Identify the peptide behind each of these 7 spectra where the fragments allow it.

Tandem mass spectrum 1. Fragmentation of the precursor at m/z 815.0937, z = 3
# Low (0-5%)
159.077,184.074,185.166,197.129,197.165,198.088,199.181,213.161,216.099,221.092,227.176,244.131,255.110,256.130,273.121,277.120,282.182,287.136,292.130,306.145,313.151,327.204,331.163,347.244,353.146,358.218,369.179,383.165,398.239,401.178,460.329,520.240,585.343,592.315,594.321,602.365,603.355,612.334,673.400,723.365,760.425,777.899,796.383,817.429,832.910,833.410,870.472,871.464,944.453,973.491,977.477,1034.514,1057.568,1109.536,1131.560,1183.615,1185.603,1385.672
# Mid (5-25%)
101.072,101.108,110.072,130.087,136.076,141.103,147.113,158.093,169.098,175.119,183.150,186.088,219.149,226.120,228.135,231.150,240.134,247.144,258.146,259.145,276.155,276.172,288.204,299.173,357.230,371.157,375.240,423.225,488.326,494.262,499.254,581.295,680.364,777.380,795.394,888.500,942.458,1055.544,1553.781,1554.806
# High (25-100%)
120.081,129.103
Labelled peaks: 147.113: y1; 276.155: y2; 423.225: y3; 494.262: y4; 581.295: y5; 680.364: y6; 795.394: y7; 942.458: y8; 1055.544: y9; 1183.615: y10; 592.315: y10^2; 1385.672: y12; 1553.781: y14; 977.477: y18^2; 276.172: b2; 375.240: b3; 488.326: b4; 602.365: b5; 673.400: b6; 760.425: b7; 888.500: b8; 129.103: y1-18; 130.087: y1-17; 258.146: y2-18; 777.380: y7-18; 832.910: y15-17^2; 259.145: b2-17; 357.230: b3-18; 358.218: b3-17; 585.343: b5-17; 870.472: b8-18; 871.464: b8-17; 101.108: a1; 347.244: a3; 460.329: a4; 141.103: PA-28 internal; 158.093: NA-28 internal; 159.077: AS internal; 169.098: PA internal; 185.166: VI-28 internal; 186.088: NA internal; 198.088: SQ-18 internal; 213.161: VI internal; 216.099: SQ internal; 219.149: FV-28 internal; 226.120: QP internal; 228.135: IN internal; 244.131: DK internal; 247.144: FV internal; 255.110: NAS-18 internal; 256.130: PAS internal; 273.121: NAS internal; 277.120: FE internal; 287.136: ASQ internal; 299.173: INA internal; 306.145: SAF internal; 313.151: SQP internal; 327.204: VIN internal; 331.163: SDK internal; 371.157: PASD internal; 398.239: VINA internal; 401.178: NASQ internal; 499.254: PASDK internal; 612.334: PASDKI internal; 101.072: imm Q; 120.081: imm F; 833.410: y15-17^2 isotope
Candidate: KFVINASQPASDKIFDVSAFEK isolated at M+2 98%
Formula: C112H173N27O34
Bond coverage: 18 of 21
Order not shown by the fragments: K1-F2, P9-A10, S11-D12

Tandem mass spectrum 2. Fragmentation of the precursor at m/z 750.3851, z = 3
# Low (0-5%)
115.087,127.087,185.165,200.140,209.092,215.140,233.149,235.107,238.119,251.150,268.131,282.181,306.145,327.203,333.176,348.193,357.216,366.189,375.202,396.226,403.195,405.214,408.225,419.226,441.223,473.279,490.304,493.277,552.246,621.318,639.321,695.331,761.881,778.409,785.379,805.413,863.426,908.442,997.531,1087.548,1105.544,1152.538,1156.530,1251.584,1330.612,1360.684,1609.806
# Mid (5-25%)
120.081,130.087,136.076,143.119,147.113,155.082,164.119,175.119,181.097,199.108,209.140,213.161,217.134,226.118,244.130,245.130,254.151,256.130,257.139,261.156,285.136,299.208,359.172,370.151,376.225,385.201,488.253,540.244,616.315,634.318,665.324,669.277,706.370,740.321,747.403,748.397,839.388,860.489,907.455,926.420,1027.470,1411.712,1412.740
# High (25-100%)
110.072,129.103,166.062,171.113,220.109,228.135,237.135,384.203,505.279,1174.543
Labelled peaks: 147.113: y1; 261.156: y2; 408.225: y3; 505.279: y4; 634.318: y5; 747.403: y6; 860.489: y7; 997.531: y8; 1411.712: y12; 706.370: y12^2; 1609.806: y14; 805.413: y14^2; 237.135: b2; 384.203: b3; 441.223: b4; 639.321: b6; 1251.584: b12; 129.103: y1-18; 130.087: y1-17; 244.130: y2-17; 488.253: y4-17; 616.315: y5-18; 366.189: b3-18; 621.318: b6-18; 863.426: b16-18^2; 209.140: a2; 238.119: GPT-18 internal; 256.130: GPT internal; 359.172: PFN internal; 403.195: FGPT internal; 493.277: EHLI internal; 665.324: PSTEHL internal; 110.072: imm H; 120.081: imm F
Candidate: VHFGPTPTPSTEHLIEPFNK isolated at M+1 99%
Formula: C104H154N26O30
Bond coverage: 13 of 19
Order not shown by the fragments: V1-H2, P5-T6, P7-T8, P9-E12

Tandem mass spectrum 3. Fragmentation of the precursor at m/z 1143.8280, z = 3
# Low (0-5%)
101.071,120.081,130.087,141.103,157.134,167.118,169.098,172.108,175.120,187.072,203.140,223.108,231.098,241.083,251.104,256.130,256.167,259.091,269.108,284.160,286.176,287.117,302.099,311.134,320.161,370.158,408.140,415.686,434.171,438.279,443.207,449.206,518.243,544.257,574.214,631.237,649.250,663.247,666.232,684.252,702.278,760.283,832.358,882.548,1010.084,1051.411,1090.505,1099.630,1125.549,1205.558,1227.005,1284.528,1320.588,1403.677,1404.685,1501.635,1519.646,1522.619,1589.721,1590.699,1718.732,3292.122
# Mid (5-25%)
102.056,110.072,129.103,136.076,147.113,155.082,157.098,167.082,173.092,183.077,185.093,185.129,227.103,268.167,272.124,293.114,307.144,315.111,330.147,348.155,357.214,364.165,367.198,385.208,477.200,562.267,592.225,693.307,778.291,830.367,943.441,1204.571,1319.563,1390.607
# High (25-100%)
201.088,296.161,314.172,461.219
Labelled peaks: 147.113: y1; 307.144: y2; 364.165: y3; 461.219: y4; 562.267: y5; 693.307: y6; 830.367: y7; 415.686: y7^2; 943.441: y8; 1090.505: y9; 1204.571: y10; 1319.563: y11; 1390.607: y12; 1519.646: y13; 1590.699: y14; 1227.005: y22^2; 1284.528: y23^2; 1522.619: y27^2; 201.088: b2; 314.172: b3; 385.208: b4; 129.103: y1-18; 130.087: y1-17; 443.207: y4-18; 544.257: y5-18; 1501.635: y13-18; 183.077: b2-18; 296.161: b3-18; 367.198: b4-18; 102.056: a1; 173.092: a2; 286.176: a3; 357.214: a4; 141.103: AP-28 internal; 155.082: PG internal; 157.098: PS-28 internal; 157.134: AL-28 internal; 167.082: PS-18 internal; 169.098: AP internal; 185.093: PS internal; 185.129: AL internal; 187.072: GE internal; 223.108: SY-28 internal; 231.098: TE internal; 241.083: EE-18 internal; 251.104: SY internal; 256.130: APS internal; 256.167: ALA internal; 259.091: EE internal; 269.108: HM internal; 272.124: AQ[Deamidated]A internal; 293.114: YE internal; 302.099: EDG internal; 315.111: PGC[Carbamidomethyl] internal; 330.147: MTP internal; 348.155: PSY internal; 408.140: YED internal; 477.200: PSYE internal; 592.225: PSYED internal; 649.250: PSYEDG internal; 110.072: imm H; 120.081: imm F; 136.076: imm Y
Candidate: EALAPSYEDGESTTEEEAQ[Deamidated]ADNFIHMTPGC[Carbamidomethyl]K isolated at M+1 45% or EALAPSYEDGESTTEEEAQADN[Deamidated]FIHMTPGC[Carbamidomethyl]K isolated at M+1 40%

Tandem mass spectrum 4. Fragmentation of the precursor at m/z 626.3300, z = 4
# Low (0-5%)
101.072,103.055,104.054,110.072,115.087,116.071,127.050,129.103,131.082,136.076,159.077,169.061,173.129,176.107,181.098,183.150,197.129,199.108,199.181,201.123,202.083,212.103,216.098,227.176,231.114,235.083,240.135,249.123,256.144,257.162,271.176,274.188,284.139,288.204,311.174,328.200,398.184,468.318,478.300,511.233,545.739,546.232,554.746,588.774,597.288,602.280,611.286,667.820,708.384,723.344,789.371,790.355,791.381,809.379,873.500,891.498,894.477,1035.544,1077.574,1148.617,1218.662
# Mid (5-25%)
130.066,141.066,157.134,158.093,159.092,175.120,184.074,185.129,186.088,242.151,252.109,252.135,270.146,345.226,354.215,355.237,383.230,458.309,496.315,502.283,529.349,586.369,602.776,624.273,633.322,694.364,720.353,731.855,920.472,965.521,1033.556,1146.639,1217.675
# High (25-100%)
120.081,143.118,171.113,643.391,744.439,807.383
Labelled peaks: 175.120: y1; 274.188: y2; 345.226: y3; 458.309: y4; 529.349: y5; 586.369: y6; 643.391: y7; 744.439: y8; 891.498: y9; 252.109: b2; 624.273: b5; 511.233: b8^2; 554.746: b9^2; 611.286: b10^2; 667.820: b11^2; 731.855: b13^2; 158.093: y1-17; 257.162: y2-17; 328.200: y3-17; 873.500: y9-18; 1077.574: y11-18; 1148.617: y12-18; 235.083: b2-17; 545.739: b9-18^2; 546.232: b9-17^2; 602.280: b10-18^2; 602.776: b10-17^2; 723.344: b13-17^2; 131.082: TG-28 internal; 141.066: TG-18 internal; 143.118: AV-28 internal; 157.134: LA-28 internal; 159.077: TG internal; 171.113: AV internal; 173.129: SI-28 internal; 184.074: NS-18 internal; 185.129: LA internal; 186.088: GGA internal; 199.181: IL-28 internal; 201.123: SI internal; 202.083: NS internal; 216.098: TGG internal; 227.176: IL internal; 231.114: FT-18 internal; 242.151: LAG internal; 249.123: FT internal; 256.144: PW-28 internal; 284.139: PW internal; 355.237: ILAG internal; 398.184: PWN internal; 110.072: imm H; 120.081: imm F; 159.092: imm W
Candidate: NHKEDPWNSILAGFFTGGALAVR isolated at M+2 99%
Formula: C114H170N32O32
Bond coverage: 16 of 22
Order not shown by the fragments: N1-H2, K3-D5, P6-N8, A12-G13

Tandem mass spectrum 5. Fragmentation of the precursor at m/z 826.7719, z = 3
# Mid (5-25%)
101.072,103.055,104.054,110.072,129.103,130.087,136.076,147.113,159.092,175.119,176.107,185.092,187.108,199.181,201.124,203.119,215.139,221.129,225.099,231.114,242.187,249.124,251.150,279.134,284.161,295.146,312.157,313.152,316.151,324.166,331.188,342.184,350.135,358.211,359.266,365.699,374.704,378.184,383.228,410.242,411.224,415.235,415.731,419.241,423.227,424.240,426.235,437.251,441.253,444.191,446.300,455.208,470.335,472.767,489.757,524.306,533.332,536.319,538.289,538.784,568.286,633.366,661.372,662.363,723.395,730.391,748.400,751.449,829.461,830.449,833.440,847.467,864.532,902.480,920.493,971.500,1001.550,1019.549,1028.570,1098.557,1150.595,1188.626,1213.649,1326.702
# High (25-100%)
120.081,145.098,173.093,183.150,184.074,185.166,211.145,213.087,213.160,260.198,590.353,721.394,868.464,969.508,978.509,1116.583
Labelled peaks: 147.113: y1; 260.198: y2; 359.266: y3; 446.300: y4; 533.332: y5; 590.353: y6; 721.394: y7; 868.464: y8; 969.508: y9; 1116.583: y10; 1326.702: y12; 173.093: b2; 920.493: b9; 1019.549: b10; 1150.595: b11; 129.103: y1-18; 130.087: y1-17; 242.187: y2-18; 215.139: y4-17^2; 1098.557: y10-18; 902.480: b9-18; 1001.550: b10-18; 145.098: a2; 312.157: PDV internal; 324.166: HSV internal; 342.184: MPI internal; 358.211: PIF internal; 411.224: PDVV internal; 437.251: VLHS internal; 441.253: VMPI internal; 455.208: HSVM internal; 524.306: PDVVL internal; 661.372: PDVVLH internal; 104.054: imm M; 110.072: imm H; 120.081: imm F
Candidate: TAPDVVLHSVMPIFTFMGSSVLK isolated at M+2 99%
Formula: C114H182N26O31S2
Bond coverage: 14 of 22
Order not shown by the fragments: T1-A2, P3-S9, P12-I13

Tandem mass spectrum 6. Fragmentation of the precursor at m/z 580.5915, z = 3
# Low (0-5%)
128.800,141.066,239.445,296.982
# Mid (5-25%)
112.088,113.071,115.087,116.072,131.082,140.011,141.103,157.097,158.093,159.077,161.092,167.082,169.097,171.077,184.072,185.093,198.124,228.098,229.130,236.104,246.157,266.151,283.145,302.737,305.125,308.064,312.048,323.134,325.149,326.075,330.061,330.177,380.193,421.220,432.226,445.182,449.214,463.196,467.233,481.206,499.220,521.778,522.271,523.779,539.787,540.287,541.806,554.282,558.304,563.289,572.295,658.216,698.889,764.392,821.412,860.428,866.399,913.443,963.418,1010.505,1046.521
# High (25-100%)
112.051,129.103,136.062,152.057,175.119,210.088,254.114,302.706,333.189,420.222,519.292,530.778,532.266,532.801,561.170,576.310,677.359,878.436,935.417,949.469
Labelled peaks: 175.119: y1; 246.157: y2; 333.189: y3; 420.222: y4; 519.292: y5; 576.310: y6; 677.359: y7; 764.392: y8; 821.412: y9; 878.436: y10; 949.469: y11; 1046.521: y12; 572.295: y13^2; 159.077: b2; 326.075: b3; 158.093: y1-17; 229.130: y2-17; 558.304: y6-18; 330.177: y7-18^2; 860.428: y10-18; 563.289: y13-18^2; 141.066: b2-18; 228.098: b3-98; 308.064: b3-18; 325.149: b4-98; 499.220: b6-98; 131.082: a2; 266.151: PPA internal; 380.193: PPAGG internal; 112.088: imm R-17
Candidate: ASS[Phospho]PSSPPAGGSTGVSSAR 70% or ASSPSS[Phospho]PPAGGSTGVSSAR 20%

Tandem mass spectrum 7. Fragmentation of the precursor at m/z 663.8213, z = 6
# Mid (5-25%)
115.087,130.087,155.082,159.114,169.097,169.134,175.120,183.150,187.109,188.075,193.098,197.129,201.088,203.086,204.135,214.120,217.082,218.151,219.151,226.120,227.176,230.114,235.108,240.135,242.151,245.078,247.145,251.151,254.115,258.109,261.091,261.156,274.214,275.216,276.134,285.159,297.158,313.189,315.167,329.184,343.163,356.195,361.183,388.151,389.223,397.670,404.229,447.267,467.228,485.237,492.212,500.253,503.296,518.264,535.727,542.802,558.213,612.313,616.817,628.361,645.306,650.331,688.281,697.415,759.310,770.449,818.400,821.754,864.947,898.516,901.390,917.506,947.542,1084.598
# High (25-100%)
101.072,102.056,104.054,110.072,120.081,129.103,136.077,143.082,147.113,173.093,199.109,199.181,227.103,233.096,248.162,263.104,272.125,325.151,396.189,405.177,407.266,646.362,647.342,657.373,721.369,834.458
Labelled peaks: 147.113: y1; 248.162: y2; 834.458: y7; 947.542: y8; 1084.598: y9; 542.802: y9^2; 697.415: y12^2; 821.754: y21^3; 201.088: b2; 272.125: b3; 343.163: b4; 485.237: b6; 129.103: y1-18; 130.087: y1-17; 254.115: b3-18; 325.151: b4-18; 396.189: b5-18; 467.228: b6-18; 102.056: a1; 173.093: a2; 315.167: a4; 214.120: AAA internal; 285.159: AAAA internal; 329.184: AEK internal; 110.072: imm H; 120.081: imm F
Candidate: EAAAAAAAEKGEEDEAPESEDVHFEPVIHLTEKVETK isolated at M+1 90%
Formula: C171H266N44O65
Bond coverage: 11 of 36
Order not shown by the fragments: E1-A2, A7-A16, P17-E25, P26-I28, T31-E35

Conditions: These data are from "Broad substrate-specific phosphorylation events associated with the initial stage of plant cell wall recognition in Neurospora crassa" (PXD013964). The analysed material came from Neurospora crassa. The peptides result from digestion with trypsin. Acquisition was done on Q Exactive.